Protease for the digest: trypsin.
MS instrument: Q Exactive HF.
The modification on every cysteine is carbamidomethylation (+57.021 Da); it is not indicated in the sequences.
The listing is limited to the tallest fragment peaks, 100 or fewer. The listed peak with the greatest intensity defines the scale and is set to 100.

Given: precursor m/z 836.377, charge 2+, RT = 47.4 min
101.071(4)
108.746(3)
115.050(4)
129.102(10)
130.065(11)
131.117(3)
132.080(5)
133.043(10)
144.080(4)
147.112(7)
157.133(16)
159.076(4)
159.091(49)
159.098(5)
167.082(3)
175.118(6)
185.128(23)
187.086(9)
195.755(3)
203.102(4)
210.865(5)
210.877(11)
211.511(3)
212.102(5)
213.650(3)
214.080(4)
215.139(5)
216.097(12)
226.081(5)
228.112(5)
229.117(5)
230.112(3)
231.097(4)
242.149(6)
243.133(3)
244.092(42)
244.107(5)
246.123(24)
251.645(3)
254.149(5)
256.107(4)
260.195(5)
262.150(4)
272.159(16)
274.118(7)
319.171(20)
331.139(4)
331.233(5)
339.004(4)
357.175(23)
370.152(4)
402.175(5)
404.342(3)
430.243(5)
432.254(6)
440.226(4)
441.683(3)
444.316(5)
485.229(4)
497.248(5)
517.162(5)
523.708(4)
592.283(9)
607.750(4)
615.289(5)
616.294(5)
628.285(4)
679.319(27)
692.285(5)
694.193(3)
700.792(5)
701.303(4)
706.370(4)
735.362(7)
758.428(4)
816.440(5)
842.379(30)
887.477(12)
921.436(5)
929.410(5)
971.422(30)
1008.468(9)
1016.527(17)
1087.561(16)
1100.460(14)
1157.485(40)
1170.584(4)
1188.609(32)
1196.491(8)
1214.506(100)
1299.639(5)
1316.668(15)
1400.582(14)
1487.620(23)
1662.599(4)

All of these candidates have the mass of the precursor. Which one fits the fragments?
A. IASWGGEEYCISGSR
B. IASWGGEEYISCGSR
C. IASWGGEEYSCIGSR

Option C: IASWGGEEYSCIGSR. For the b and y ions, the match counts are 15 for A, 15 for B and 17 for C.

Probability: 99%
Ion assignments: 175.118 is y1 | 262.150 is y2 | 319.171 is y3 | 432.254 is y4 | 592.283 is y5 | 679.319 is y6 | 842.379 is y7 | 971.422 is y8 | 1100.460 is y9 | 1157.485 is y10 | 1214.506 is y11 | 607.750 is y11++ | 1400.582 is y12 | 700.792 is y12++ | 1487.620 is y13 | 185.128 is b2 | 272.159 is b3 | 1196.491 is y11-H2O | 692.285 is y12-NH3++ | 254.149 is b3-H2O | 440.226 is b4-H2O | 497.248 is b5-H2O | 157.133 is a2 | 115.050 is int. GG | 159.076 is int. AS | 226.081 is int. GGE-H2O | 244.092 is int. GGE | 244.107 is int. WG | 246.123 is int. SW-CO | 256.107 is int. SW-H2O | 274.118 is int. SW | 331.139 is int. SWG | 402.175 is int. ASWG | 133.043 is imm C(cam) | 159.091 is imm W